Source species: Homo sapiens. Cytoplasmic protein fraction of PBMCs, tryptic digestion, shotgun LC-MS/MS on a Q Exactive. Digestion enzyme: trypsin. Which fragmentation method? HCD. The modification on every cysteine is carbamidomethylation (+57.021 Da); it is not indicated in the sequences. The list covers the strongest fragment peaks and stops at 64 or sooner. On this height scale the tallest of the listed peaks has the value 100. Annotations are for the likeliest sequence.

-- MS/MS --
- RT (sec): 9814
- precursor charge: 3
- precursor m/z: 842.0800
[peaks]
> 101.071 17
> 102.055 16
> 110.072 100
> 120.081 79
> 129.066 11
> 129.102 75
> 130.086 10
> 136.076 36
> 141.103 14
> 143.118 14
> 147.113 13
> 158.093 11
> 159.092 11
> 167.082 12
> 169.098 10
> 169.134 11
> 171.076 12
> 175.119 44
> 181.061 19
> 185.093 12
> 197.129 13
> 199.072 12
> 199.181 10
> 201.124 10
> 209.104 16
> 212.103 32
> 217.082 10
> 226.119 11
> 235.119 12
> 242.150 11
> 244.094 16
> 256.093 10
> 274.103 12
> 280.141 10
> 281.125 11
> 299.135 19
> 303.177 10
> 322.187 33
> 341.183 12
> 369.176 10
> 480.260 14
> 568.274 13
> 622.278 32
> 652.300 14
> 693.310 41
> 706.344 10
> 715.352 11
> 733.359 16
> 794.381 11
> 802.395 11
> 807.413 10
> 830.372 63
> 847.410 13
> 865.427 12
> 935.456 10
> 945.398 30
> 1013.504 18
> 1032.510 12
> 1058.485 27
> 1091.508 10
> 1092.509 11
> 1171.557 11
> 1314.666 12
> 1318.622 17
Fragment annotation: imm H at 110.072 | imm F at 120.081 | y6 at 830.372 | y1 at 175.119 | y5 at 693.310 | y4 at 622.278 | PN internal at 212.103 | y7 at 945.398 | y8 at 1058.485 | PNS internal at 299.135 | y10 at 1318.622 | imm Q at 101.071 | a1 at 102.055 | AH internal at 209.104 | b6-H2O at 568.274 | b3 at 274.103 | HP internal at 235.119 | b2-H2O at 199.072 | y14^2 at 865.427 | y9 at 1171.557 | b11 at 1092.509 | LQ internal at 242.150 | imm W at 159.092 | y1-NH3 at 158.093 | PNS-H2O internal at 281.125 | b8 at 794.381 | SI internal at 201.124 | b2 at 217.082 | b3-H2O at 256.093 | AAH internal at 280.141 | b4-H2O at 369.176
Suggested sequence: ESGLQAAHPNSIFLIDHAWTCR selected as M+1
How sure: fairly confident, 90%
Chemical formula: C111H167N33O33S
Calculated monoisotopic mass: 2522.2125 Da
Share of listed intensity explained: 58%
From protein: Tubulin--tyrosine ligase-like protein 12 (TTLL12, Q14166)
Protein's organism: Homo sapiens
Precursor neutral mass: 2523.218 Da (M+1 peak)